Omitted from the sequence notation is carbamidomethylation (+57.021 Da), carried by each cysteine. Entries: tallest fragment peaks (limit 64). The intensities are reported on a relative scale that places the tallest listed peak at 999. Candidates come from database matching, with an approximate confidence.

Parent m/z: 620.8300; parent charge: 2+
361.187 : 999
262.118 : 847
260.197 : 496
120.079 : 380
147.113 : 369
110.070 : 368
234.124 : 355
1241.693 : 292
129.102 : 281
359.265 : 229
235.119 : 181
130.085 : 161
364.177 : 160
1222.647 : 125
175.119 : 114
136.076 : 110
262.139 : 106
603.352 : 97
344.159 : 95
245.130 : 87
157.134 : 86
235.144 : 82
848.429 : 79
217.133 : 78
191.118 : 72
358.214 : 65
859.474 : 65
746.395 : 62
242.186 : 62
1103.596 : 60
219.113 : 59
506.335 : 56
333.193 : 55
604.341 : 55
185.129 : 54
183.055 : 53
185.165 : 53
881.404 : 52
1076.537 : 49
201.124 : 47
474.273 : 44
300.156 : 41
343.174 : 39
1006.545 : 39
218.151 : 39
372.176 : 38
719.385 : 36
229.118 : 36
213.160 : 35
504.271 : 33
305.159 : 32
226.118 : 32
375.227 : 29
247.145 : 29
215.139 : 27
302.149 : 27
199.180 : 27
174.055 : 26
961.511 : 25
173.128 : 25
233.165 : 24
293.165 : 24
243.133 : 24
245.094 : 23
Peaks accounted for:
120.079,F immonium
147.113,y1
110.070,H immonium
129.102,y1-H2O
235.119,b2
130.085,y1-NH3
364.177,b3-H2O
262.139,y2
848.429,b7-H2O
358.214,int PFI
859.474,y7
746.395,y6
1103.596,y9
1076.537,b9-H2O
1006.545,y8
372.176,int LEE
719.385,b6-H2O
504.271,y4
375.227,y3
961.511,b8-H2O
Sequence: HPFILEELDK
Match confidence: 0.99
Modified residues: none
Calculated mass: 1239.6499 Da
Error: -3.6 ppm
Cleavages seen: 8 of 9
Precursor neutral mass: 1239.645 Da

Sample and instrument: The study covers Spodoptera frugiperda and Trichoplusia ni. The sample: strain: Sf21; material: cells; extract: tryptic peptides, high pH reversed-phase prefractionated; method: MaxQuant Andromeda peak list, HCD FTMS. The sample was digested using trypsin. These are deconvoluted peaks, so an ion of higher charge, the precursor included, can appear at its 1+ m/z.